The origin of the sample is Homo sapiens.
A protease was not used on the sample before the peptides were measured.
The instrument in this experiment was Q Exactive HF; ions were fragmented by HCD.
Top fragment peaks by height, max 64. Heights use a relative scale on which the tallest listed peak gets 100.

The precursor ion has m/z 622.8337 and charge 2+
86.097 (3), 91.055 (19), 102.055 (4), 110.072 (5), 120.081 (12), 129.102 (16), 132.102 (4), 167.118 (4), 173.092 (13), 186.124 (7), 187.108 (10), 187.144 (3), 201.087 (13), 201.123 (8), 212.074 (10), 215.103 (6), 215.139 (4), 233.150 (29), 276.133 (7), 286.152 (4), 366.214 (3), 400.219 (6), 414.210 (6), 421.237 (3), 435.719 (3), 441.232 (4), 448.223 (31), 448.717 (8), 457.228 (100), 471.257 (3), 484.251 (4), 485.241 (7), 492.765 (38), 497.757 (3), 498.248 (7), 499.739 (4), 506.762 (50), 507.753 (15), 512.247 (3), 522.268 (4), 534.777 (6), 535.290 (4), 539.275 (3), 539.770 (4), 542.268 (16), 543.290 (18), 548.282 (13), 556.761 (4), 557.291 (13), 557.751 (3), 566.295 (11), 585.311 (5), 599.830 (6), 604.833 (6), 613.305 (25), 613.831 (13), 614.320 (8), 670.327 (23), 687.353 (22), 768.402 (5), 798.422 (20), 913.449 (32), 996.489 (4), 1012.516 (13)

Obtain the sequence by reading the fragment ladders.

The precursor, m/z 622.8337 with charge state 2+, has neutral mass 1243.653 Da.

b ions read from the N-terminal end; the starting point is a proton (1.007):
b2 286.152: +285.145 = a mass that would fit E + R, or V + W
b3 414.210: +128.058 = Q
b4 542.268: +128.058 = Q
b5 613.305: +71.037 = A
b6 670.327: +57.022 = G
b7 798.422: +128.095 = K
b8 913.449: +115.027 = D
b9 1012.516: +99.067 = V
Between the last b ion and the whole peptide (MH+ - H2O): 214.13 = a mass that would fit L/I + T

Partial sequence: {285.145}QQAGKDV{214.13}.

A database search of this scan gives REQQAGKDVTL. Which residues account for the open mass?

- RE: calculated 285.144, observed 285.145
- TL: calculated 214.132, observed 214.13
Calculated mass 1243.652 Da; observed 1243.653 Da.

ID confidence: 99%
Peak assignments:
ion	m/z
y1	132.102
y2	233.150
b2	286.152
b3	414.210
b4	542.268
b5	613.305
b6	670.327
b7	798.422
b8	913.449
b8(2+)	457.228
b9	1012.516
b9(2+)	506.762
b10(2+)	557.291
y2-H2O	215.139
y9-H2O(2+)	471.257
b8-H2O(2+)	448.223
b8-NH3(2+)	448.717
b9-H2O(2+)	497.757
b9-NH3(2+)	498.248
b10-H2O(2+)	548.282
a5	585.311
precursor-H2O(2+)	613.831
precursor-NH3(2+)	614.320
internal-GK	186.124
internal-DV-CO	187.108
internal-VT	201.123
internal-DV	215.103
internal-GKDV	400.219
imm. L/I	86.097
imm. E	102.055